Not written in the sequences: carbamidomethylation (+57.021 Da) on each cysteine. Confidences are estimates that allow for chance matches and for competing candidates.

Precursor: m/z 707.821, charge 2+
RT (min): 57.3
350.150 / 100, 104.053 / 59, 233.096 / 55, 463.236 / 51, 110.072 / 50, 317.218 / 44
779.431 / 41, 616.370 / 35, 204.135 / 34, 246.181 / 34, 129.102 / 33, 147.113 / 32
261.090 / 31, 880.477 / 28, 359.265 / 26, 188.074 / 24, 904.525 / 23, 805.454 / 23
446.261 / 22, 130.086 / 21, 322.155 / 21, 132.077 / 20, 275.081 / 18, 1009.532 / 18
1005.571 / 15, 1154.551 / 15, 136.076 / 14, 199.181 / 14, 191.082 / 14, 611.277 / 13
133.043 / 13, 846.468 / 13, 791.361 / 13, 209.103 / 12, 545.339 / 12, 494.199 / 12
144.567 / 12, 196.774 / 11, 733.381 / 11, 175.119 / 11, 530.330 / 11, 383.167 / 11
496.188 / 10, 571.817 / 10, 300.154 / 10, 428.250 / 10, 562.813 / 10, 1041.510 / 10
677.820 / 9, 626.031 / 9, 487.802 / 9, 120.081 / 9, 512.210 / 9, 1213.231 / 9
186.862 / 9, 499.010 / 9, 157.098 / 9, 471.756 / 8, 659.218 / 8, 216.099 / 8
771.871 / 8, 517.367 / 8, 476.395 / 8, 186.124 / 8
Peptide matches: {"MENCTYAVELGK": "99%"}
Modifications: only the fixed ones
Monoisotopic mass: 1413.6268 Da
Bond coverage: 8 of 11
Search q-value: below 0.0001
Neutral mass: 1413.627 Da
Assignments: 104.053 is M immonium, 129.102 is y1-H2O, 130.086 is y1-NH3, 133.043 is C(cam) immonium, 136.076 is Y immonium, 147.113 is y1, 186.124 is y2-H2O, 204.135 is y2, 233.096 is a2, 261.090 is b2, 300.154 is internal AVE, 317.218 is y3, 428.250 is y4-H2O, 446.261 is y4, 496.188 is internal CTYA, 616.370 is y6, 779.431 is y7, 880.477 is y8, 1154.551 is y10

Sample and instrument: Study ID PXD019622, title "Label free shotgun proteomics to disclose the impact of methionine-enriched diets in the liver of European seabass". The sample was prepared from Dicentrarchus labrax. Sample conditions: material: liver; time: 85 days of feeding. The protease here was trypsin. The mass spectrometer was Q Exactive.